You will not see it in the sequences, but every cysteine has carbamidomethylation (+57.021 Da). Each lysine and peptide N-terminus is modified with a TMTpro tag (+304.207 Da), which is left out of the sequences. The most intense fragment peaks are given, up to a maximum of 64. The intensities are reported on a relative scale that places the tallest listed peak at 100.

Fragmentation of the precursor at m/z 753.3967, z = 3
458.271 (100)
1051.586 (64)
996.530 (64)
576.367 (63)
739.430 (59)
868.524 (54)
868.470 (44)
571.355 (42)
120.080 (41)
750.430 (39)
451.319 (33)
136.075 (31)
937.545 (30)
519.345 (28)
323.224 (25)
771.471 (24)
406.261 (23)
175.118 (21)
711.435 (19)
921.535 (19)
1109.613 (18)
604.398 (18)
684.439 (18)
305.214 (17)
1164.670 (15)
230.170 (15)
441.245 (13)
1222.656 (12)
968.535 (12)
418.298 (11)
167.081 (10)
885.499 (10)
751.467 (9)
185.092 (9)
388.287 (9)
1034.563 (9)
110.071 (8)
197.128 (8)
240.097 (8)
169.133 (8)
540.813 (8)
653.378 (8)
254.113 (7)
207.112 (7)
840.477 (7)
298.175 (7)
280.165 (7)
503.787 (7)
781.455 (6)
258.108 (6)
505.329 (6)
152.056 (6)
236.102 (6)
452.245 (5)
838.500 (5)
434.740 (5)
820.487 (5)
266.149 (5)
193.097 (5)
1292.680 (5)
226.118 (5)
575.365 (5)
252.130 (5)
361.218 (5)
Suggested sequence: TIGYEQINS[Phospho]PSLLPSVR - 99%
Chemical formula: C91[13C]7H162N23[15N]2O33P; Monoisotopic mass: 2257.1680 Da; Error: +0.1 ppm; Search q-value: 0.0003; Species: Mus musculus; Precursor neutral mass: 2257.168 Da; Residues whose order the peaks leave open: N8-S9, S15-V16
Fragment annotation: 175.118 -> y1 +R | 361.218 -> y3 +SV | 458.271 -> y4 +P | 571.355 -> y5 +L | 684.439 -> y6 +L | 771.471 -> y7 +S | 868.524 -> y8 +P | 406.261 -> b1 +T | 519.345 -> b2 +I | 576.367 -> b3 +G | 739.430 -> b4 +Y | 868.470 -> b5 +E | 996.530 -> b6 +Q | 1109.613 -> b7 +I | 441.245 -> y4-NH3 | 937.545 -> y9-H3PO4 | 1051.586 -> y10-H3PO4 | 1164.670 -> y11-H3PO4 | 1292.680 -> b9-H3PO4 | 711.435 -> a4 | 840.477 -> a5 | 968.535 -> a6 | 167.081 -> internal PS-H2O | 185.092 -> internal PS | 240.097 -> internal EQ-H2O | 258.108 -> internal EQ | 280.165 -> internal PSL-H2O | 298.175 -> internal PSL | 136.075 -> Y immonium | 305.214 -> tag ion

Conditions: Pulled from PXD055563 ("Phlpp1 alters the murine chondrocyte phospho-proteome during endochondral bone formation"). Sample from Mus musculus. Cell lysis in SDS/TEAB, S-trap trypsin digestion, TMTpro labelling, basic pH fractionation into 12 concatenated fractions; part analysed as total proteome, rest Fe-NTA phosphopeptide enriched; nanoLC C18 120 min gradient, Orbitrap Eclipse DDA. Sample conditions: material: chondrocytes; extract: phosphopeptide enriched (Fe-NTA); fraction: 12. The digesting enzyme was trypsin.